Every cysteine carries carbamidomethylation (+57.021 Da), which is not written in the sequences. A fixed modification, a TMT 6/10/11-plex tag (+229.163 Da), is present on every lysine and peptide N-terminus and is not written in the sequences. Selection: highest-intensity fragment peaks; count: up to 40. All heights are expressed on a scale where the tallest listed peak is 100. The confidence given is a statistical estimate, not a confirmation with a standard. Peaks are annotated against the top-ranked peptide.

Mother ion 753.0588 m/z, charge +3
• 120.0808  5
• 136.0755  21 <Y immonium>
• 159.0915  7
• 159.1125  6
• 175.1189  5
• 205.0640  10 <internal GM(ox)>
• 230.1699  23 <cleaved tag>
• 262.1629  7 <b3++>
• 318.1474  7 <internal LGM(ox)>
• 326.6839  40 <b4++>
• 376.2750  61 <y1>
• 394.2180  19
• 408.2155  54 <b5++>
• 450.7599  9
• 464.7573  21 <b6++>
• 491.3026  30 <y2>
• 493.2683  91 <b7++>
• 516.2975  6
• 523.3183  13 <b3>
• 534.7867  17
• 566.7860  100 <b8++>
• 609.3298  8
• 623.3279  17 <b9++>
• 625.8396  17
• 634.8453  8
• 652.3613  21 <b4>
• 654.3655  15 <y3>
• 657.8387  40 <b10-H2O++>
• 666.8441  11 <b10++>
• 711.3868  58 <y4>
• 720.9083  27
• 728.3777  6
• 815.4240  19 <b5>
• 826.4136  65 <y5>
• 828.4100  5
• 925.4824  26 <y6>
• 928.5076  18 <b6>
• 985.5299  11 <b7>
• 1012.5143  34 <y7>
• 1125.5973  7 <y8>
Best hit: VGHEYLGM(ox)LSVDGYDK [99%]
Theoretical neutral mass: 2256.1502 Da
Matched intensity: 85%
Bonds covered: 13 of 15
Taxon: Oceanidesulfovibrio marinus
Residues whose order the peaks leave open: V1-H3

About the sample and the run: In terms of species, the sample is from Oceanidesulfovibrio marinus. The sample: run type: fraction series; strain: CS1; material: cells. The peptides result from digestion with trypsin. Tandem mass spectra were obtained on Q Exactive Plus by means of HCD fragmentation.